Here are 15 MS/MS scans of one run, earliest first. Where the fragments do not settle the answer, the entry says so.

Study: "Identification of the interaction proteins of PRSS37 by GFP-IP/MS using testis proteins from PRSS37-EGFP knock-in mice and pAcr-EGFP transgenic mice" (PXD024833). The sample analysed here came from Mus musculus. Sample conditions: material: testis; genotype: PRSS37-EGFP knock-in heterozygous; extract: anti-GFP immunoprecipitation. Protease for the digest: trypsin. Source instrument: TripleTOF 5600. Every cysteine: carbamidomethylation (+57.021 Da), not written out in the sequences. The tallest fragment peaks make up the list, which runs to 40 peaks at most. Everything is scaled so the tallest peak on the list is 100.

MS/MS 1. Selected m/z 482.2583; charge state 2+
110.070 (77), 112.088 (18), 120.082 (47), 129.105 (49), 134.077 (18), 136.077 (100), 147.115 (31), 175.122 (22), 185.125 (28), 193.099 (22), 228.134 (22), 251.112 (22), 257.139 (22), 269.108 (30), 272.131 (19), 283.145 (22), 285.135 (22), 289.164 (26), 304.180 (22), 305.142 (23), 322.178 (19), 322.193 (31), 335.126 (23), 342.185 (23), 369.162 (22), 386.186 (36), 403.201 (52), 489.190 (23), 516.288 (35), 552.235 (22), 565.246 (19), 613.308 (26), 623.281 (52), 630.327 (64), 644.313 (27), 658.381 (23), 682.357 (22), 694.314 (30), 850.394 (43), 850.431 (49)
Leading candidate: LGYNLNNR (0.99)
PTMs: none
Chemical formula: C41H66N14O13
Assignments:
112.088,Imm-R-NH3
136.077,Imm-Y
175.122,y1
272.131,y2-NH3
289.164,y2
386.186,y3-NH3
403.201,y3
516.288,y4
613.308,y5-NH3
630.327,y5
850.431,y7

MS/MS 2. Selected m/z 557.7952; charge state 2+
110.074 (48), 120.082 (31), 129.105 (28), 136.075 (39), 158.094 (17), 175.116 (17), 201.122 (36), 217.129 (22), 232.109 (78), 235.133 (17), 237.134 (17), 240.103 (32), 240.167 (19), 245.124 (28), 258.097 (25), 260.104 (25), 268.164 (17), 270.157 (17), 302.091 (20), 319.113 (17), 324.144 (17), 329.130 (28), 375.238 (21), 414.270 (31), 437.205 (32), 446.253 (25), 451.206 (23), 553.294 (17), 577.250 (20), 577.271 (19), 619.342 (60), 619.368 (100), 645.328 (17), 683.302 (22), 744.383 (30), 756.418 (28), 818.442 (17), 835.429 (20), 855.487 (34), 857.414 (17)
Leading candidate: CVVHPFLSR (0.99)
PTMs: only the fixed ones
Chemical formula: C50H79N15O12S
Assignments:
110.074,Imm-H
120.082,Imm-F
158.094,y1-NH3
175.116,y1
232.109,a2
245.124,y2-NH3
260.104,b2
375.238,y3
619.368,y5
756.418,y6
835.429,b7-H2O
855.487,y7

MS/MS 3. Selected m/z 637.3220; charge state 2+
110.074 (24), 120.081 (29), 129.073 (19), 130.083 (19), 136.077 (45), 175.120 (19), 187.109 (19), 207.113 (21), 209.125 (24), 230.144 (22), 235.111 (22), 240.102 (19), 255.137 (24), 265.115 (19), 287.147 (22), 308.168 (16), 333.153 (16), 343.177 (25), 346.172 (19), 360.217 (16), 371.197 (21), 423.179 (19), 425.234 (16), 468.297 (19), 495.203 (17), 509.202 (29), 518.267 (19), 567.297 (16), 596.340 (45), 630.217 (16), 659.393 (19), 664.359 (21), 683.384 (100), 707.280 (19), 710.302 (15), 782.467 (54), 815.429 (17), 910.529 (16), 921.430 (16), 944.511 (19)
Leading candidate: SFEQVSGAPVPR (0.90)
PTMs: none
Chemical formula: C56H88N16O18
Assignments:
120.081,Imm-F
175.120,y1
207.113,a2
235.111,b2
468.297,y4
596.340,y6
683.384,y7
782.467,y8
910.529,y9

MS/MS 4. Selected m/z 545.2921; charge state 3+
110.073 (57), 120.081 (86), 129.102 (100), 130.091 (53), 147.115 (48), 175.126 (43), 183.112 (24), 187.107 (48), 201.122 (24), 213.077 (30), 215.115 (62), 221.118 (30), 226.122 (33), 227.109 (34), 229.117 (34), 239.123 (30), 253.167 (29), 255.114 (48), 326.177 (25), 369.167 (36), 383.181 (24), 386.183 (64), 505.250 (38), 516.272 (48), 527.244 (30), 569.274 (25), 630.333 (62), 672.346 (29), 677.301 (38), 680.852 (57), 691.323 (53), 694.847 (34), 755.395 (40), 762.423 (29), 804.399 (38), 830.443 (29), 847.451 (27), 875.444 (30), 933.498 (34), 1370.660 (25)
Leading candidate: RDNFTGLALRDEVK (0.99)
PTMs: none
Chemical formula: C70H116N22O23
Assignments:
120.081,Imm-F
129.102,y1-H2O
147.115,y1
255.114,b2-NH3
386.183,b3
630.333,b11²⁺
691.323,b6
694.847,b12²⁺
804.399,b7
847.451,a8
875.444,b8
1370.660,b12-H2O

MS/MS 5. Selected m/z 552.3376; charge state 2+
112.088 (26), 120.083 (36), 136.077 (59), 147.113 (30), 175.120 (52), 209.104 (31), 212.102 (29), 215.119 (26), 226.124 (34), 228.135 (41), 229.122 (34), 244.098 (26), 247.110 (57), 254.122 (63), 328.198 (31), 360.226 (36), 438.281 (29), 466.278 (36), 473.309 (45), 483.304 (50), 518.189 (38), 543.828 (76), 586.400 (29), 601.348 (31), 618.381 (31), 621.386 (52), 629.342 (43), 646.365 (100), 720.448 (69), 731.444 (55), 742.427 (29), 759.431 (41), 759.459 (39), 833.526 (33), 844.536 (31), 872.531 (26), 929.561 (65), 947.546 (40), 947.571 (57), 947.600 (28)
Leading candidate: RNIVYLLGR (0.99)
PTMs: none
Chemical formula: C50H86N16O12
Assignments:
112.088,Imm-R-NH3
136.077,Imm-Y
175.120,y1
228.135,int(NI)
254.122,b2-NH3
328.198,y3-NH3
466.278,b4-NH3
483.304,b4
543.828,precursor-NH3²⁺
629.342,b5-NH3
646.365,b5
720.448,y6
742.427,b6-NH3
759.459,b6
833.526,y7
872.531,b7
929.561,b8
947.571,y8

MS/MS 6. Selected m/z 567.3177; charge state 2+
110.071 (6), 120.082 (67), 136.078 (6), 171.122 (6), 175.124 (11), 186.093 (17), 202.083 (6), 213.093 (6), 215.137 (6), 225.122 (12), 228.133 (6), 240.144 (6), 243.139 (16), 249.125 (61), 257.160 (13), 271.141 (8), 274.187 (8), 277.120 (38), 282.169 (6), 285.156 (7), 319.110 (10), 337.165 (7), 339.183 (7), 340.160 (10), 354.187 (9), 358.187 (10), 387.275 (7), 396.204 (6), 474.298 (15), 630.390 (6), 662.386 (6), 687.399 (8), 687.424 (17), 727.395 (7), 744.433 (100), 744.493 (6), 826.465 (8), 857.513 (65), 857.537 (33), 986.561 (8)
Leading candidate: FELGGGVSIVR (0.99)
PTMs: none
Chemical formula: C51H84N14O15
Assignments:
120.082,Imm-F
228.133,int(LGG)
249.125,a2
257.160,y2-NH3
271.141,int(GGGV)
274.187,y2
277.120,b2
285.156,int(LGGG)
387.275,y3
474.298,y4
630.390,y6
687.424,y7
744.433,y8
857.513,y9
986.561,y10

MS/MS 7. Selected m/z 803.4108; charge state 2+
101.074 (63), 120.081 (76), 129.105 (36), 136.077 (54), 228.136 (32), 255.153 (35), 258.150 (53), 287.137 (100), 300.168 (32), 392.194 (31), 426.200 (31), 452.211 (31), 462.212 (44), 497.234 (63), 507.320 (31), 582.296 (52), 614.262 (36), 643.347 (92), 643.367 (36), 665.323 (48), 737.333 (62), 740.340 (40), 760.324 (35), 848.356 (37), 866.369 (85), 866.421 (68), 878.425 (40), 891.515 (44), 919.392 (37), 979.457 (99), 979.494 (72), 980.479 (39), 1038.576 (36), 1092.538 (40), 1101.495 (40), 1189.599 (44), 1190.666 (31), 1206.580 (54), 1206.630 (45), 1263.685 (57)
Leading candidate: TGQLNLIEAACYPR (0.90)
PTMs: only the fixed ones
Chemical formula: C69H112N20O22S
Assignments:
497.234,b5-NH3
737.333,y6
848.356,y7-H2O
866.369,y7
979.457,y8
1092.538,y9
1206.580,y10

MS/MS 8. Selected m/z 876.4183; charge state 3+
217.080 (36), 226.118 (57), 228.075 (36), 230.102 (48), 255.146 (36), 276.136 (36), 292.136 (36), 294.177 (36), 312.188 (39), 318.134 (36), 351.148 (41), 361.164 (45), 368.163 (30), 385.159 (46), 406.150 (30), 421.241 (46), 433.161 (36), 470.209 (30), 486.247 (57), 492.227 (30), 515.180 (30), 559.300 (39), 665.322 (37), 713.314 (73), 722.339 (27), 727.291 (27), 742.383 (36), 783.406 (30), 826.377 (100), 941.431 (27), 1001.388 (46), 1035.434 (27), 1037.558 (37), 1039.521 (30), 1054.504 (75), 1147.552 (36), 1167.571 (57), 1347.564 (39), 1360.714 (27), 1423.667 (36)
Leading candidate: TPIM(ox)GACGSQEQALLIDLPGHSCR (0.90)
PTMs: oxidation on M4
Chemical formula: C108H179N33O37S3
Assignments:
294.177,b3-H2O
312.188,b3
713.314,y6
941.431,y8
1054.504,y9
1167.571,y10
1347.564,b13

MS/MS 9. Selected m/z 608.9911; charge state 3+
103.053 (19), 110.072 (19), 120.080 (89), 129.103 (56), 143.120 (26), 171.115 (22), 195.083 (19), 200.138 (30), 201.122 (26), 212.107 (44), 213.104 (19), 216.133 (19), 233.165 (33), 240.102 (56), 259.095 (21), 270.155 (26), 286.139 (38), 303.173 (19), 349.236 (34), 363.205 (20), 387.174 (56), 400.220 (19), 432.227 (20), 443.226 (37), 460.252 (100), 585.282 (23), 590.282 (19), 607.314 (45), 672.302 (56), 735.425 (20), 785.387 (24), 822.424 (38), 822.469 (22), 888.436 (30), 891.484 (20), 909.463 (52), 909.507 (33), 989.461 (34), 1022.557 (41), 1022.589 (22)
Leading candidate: QEFIDGILSSKFPTSR (0.90)
PTMs: none
Chemical formula: C82H129N21O26
Assignments:
120.080,Imm-F
201.122,int(LS)
216.133,int(SK)
240.102,b2-H2O
286.139,int(IDG)
363.205,y3
387.174,b3-H2O
443.226,y4-NH3
460.252,y4
590.282,y5-NH3
607.314,y5
672.302,b6-H2O
735.425,y6
785.387,b7-H2O
891.484,y8-H2O
909.463,y8
1022.557,y9

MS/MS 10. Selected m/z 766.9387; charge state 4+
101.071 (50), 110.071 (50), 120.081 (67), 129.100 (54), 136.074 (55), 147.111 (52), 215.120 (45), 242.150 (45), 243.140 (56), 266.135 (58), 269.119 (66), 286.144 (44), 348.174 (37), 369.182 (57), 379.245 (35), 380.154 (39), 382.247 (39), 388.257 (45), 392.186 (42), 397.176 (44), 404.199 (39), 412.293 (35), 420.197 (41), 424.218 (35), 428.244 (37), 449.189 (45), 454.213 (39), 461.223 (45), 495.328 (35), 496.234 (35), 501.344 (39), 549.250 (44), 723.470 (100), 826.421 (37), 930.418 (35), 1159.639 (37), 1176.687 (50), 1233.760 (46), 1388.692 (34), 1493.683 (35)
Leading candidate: KAVLTPLPGNQGIGNLEEGPQHLTVLQLK (0.60)
Assignments:
101.071,Imm-Q
110.071,Imm-H
147.111,y1
388.257,y3
412.293,b4
420.197,int(GPQH)
495.328,b5-H2O
501.344,y4
723.470,b7
1159.639,b12-NH3
1176.687,b12

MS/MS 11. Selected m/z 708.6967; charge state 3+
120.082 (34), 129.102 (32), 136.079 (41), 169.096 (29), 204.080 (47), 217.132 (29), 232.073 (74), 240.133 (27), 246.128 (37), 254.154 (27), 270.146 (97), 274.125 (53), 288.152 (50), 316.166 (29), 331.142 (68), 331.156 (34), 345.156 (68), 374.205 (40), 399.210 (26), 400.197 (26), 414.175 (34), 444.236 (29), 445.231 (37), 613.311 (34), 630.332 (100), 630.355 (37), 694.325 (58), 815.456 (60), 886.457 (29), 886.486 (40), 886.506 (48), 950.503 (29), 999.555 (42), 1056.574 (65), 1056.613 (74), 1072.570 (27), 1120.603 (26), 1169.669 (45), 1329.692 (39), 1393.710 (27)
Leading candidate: SSIVCAICLGLAGKPAFM(ox)GR (0.90)
PTMs: oxidation on M18
Chemical formula: C91H154N26O26S3
Assignments:
120.082,Imm-F
270.146,b3-H2O
288.152,b3
694.325,y6
815.456,y8-CH4SO
886.486,y9-CH4SO
950.503,y9
1120.603,y11
1393.710,y13

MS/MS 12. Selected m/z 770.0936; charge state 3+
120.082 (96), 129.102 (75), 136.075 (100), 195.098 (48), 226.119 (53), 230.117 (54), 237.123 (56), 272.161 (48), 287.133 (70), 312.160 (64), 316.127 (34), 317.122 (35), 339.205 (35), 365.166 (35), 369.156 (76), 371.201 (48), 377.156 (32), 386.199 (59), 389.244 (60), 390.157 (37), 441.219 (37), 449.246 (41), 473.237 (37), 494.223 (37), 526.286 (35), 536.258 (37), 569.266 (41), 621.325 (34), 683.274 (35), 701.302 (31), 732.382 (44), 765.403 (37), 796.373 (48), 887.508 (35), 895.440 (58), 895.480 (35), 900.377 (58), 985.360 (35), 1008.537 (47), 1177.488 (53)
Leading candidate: IM(ox)AQHQAVLLATQSAQVLLEK (0.90)
PTMs: oxidation on M2
Chemical formula: C101H174N28O31S
Assignments:
129.102,y1-H2O
389.244,y3
796.373,b7
887.508,y8
895.440,b8
895.480,b17-NH3²⁺
1008.537,b9

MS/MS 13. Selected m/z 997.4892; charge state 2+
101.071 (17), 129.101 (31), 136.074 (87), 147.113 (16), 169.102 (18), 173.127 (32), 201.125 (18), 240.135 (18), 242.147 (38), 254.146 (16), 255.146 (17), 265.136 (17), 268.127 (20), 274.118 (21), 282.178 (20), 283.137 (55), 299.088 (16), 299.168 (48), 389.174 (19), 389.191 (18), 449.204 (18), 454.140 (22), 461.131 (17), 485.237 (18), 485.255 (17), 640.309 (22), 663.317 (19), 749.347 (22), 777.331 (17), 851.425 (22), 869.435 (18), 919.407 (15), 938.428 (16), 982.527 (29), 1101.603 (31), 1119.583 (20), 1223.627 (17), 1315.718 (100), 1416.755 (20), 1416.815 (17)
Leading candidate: CCSAVTPVTVLVFCGPAR (0.60)
Assignments:
461.131,b4-H2O
1101.603,y10-H2O
1119.583,y10
1315.718,y12
1416.755,y13

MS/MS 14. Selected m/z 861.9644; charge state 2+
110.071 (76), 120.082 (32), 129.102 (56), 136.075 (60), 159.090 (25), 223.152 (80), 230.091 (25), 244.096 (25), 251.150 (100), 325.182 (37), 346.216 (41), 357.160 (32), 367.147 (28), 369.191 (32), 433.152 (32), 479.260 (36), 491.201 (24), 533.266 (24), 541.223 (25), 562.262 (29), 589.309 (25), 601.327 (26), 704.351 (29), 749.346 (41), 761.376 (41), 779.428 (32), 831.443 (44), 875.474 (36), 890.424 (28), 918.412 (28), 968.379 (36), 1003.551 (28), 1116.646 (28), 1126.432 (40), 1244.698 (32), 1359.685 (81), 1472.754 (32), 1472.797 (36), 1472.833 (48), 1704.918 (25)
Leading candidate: HLLDQIQTLMLQNR (0.90)
PTMs: none
Chemical formula: C74H127N23O22S
Assignments:
110.071,Imm-H
223.152,a2
251.150,b2
479.260,b4
589.309,b5-H2O
831.443,b7-NH3
875.474,y7
1003.551,y8
1244.698,y10
1359.685,y11
1472.797,y12

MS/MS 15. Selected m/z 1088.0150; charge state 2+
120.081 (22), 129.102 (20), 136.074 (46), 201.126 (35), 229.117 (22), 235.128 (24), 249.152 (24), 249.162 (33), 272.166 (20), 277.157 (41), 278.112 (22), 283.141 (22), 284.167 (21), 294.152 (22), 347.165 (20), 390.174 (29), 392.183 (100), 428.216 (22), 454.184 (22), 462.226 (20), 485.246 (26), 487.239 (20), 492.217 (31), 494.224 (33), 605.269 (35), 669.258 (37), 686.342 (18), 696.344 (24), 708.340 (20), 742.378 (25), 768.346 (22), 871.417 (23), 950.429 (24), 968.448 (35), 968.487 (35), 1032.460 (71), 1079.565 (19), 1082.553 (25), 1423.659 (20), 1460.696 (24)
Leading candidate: YLDLFTNYISLYNTCM(ox)K (0.90)
PTMs: oxidation on M16
Chemical formula: C99H147N21O30S2
Assignments:
120.081,Imm-F
129.102,y1-H2O
136.074,Imm-Y
249.162,a2
277.157,b2
294.152,y2
392.183,b3
454.184,y3
768.346,y6-CH4SO
1032.460,y8